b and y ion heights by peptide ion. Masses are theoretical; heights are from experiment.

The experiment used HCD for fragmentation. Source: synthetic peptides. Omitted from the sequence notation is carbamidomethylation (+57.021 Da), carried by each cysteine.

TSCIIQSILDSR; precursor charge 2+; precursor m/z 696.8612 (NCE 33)
<peaks>
175.119   7 y1
189.087   9 b2
262.151   62 y2
349.118   37 b3
377.178   14 y3
462.202   25 b4
466.264   2 y8^2
490.262   19 y4
575.286   6 b5
602.821   2 y10^2
603.346   15 y5
690.378   57 y6
790.376   1 b7
818.437   79 y7
931.521   100 y8
1044.605   33 y9
1204.635   12 y10
1291.667   1 y11
</peaks>

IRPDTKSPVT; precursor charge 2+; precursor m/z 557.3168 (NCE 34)
<peaks>
120.066   47 y1
270.192   37 b2
316.187   75 y3
399.727   24 b7^2
403.219   20 y4
448.253   69 b8^2
482.272   52 b4
497.788   96 b9^2
583.320   11 b5
711.415   100 b6
798.447   76 b7
844.441   16 y8
</peaks>

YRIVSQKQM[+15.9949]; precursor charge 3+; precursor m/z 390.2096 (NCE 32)
<peaks>
166.053   21 y1
294.112   13 y2
310.182   5 b5^2
320.172   100 b2
422.207   30 y3
425.229   9 y7^2
433.256   93 b3
502.288   4 b8^2
503.279   2 y8^2
532.324   30 b4
550.265   5 y4
637.297   17 y5
747.415   6 b6
875.510   3 b7
</peaks>

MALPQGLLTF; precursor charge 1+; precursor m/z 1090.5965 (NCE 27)
<peaks>
166.086   2 y1
203.085   2 b2
267.134   2 y2
316.169   5 b3
541.280   6 b5
598.302   20 b6
711.386   41 b7
775.435   100 y7
824.470   27 b8
888.519   14 y8
925.518   11 b9
</peaks>

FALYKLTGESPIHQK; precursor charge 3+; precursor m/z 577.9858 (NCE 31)
<peaks>
147.113   17 y1
219.113   95 b2
275.171   19 y2
311.687   34 y5^2
332.197   18 b3
355.203   28 y6^2
412.230   38 y3
525.314   11 y4
555.301   11 y10^2
619.349   52 y11^2
622.367   64 y5
700.880   65 y12^2
709.399   46 y6
736.439   4 b6
757.422   100 y13^2
792.941   63 y14^2
838.442   10 y7
895.463   45 y8
996.511   60 y9
1023.551   6 b9
1109.595   42 y10
1110.583   24 b10
1237.690   4 y11
</peaks>

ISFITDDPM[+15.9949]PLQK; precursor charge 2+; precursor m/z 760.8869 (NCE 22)
<peaks>
147.113   25 y1
201.123   13 b2
275.171   17 y2
348.192   74 b3
388.255   2 y3
461.276   46 b4
485.308   53 y4
530.753   6 y9^2
562.324   13 b5
587.295   13 y10^2
632.344   3 y5
660.829   49 y11^2
677.350   11 b6
704.345   10 y12^2
729.396   74 y6
792.377   23 b7
844.423   23 y7
959.450   40 y8
1036.466   12 b9
1060.498   100 y9
1173.582   22 y10
1246.602   5 b11
1320.650   7 y11
1374.661   8 b12
1407.682   4 y12
</peaks>

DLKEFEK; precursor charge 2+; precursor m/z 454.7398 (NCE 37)
<peaks>
147.113   100 y1
229.118   13 b2
276.155   46 y2
340.684   21 y5^2
357.213   8 b3
397.226   20 y6^2
423.224   78 y3
486.256   38 b4
552.266   91 y4
633.324   13 b5
680.361   88 y5
762.367   1 b6
793.445   3 y6
</peaks>